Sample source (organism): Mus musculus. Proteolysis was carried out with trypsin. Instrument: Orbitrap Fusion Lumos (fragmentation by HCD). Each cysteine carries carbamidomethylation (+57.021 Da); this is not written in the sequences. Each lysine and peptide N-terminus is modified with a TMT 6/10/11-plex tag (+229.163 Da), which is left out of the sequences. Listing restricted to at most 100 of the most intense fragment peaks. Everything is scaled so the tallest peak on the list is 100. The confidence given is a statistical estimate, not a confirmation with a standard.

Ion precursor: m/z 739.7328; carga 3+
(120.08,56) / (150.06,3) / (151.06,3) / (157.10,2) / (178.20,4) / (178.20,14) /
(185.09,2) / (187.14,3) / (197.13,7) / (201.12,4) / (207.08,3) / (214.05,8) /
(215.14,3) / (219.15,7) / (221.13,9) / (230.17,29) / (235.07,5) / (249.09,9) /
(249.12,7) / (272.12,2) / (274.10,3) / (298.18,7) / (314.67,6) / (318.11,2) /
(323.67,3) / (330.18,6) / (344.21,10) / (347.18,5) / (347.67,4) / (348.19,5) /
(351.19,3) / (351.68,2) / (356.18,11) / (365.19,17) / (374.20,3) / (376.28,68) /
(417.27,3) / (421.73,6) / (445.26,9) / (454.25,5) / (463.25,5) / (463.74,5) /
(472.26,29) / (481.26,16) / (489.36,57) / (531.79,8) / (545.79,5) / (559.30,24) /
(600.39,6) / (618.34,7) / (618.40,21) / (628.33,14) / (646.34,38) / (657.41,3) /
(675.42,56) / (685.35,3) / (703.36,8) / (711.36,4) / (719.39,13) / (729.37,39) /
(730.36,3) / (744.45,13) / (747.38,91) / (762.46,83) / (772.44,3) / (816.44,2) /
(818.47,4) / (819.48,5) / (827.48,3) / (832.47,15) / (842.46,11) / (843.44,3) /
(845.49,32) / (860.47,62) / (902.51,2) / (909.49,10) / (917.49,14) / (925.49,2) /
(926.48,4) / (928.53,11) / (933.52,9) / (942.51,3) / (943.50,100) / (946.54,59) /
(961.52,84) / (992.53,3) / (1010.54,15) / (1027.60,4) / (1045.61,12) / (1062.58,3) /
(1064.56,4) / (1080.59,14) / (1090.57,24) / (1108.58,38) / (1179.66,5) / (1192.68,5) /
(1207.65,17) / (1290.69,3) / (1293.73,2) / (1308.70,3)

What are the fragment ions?
120.08 -> Imm-F | 187.14 -> internal-TL-CO | 197.13 -> internal-TL-H2O | 201.12 -> internal-VT | 207.08 -> internal-M[+15.9949]S-CO | 215.14 -> internal-TL | 221.13 -> internal-TF-CO | 230.17 -> intact tag | 235.07 -> internal-M[+15.9949]S | 249.09 -> internal-TM[+15.9949] | 249.12 -> internal-TF | 274.10 -> internal-SGE | 330.18 -> internal-TFV-H2O | 344.21 -> b1 | 348.19 -> internal-TFV | 376.28 -> y1 | 417.27 -> a2 | 445.26 -> b2 | 489.36 -> y2 | 559.30 -> b3 | 600.39 -> y3-H2O | 618.34 -> a4 | 618.40 -> y3 | 628.33 -> b4-H2O | 646.34 -> b4 | 657.41 -> y4-H2O | 675.42 -> y4 | 719.39 -> a5 | 729.37 -> b5-H2O | 730.36 -> b5-NH3 | 744.45 -> y5-H2O | 747.38 -> b5 | 762.46 -> y5 | 832.47 -> a6 | 842.46 -> b6-H2O | 843.44 -> b6-NH3 | 845.49 -> y6-CH4SO | 860.47 -> b6 | 909.49 -> y6 | 933.52 -> a7 | 943.50 -> b7-H2O | 946.54 -> y7-CH4SO | 961.52 -> b7 | 992.53 -> y7-H2O | 1010.54 -> y7 | 1045.61 -> y8-CH4SO | 1080.59 -> a8 | 1090.57 -> b8-H2O | 1108.58 -> b8 | 1179.66 -> a9 | 1192.68 -> y9-CH4SO | 1207.65 -> b9 | 1290.69 -> b10-H2O | 1293.73 -> y10-CH4SO | 1308.70 -> b10

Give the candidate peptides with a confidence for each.
1. NTNSTLTFVTM[+15.9949]SGELK [near certain, 99%]

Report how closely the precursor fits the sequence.
Error +0.1 ppm vs. calculated m/z 739.7328.

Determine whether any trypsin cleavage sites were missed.
It has none.

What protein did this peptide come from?
Phenazine biosynthesis-like domain-containing protein 2 (Pbld2, Q9CXN7), residues 96 to 111.

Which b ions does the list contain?
b1, b2, b3, b4, b5, b6, b7, b8, b9 and b10.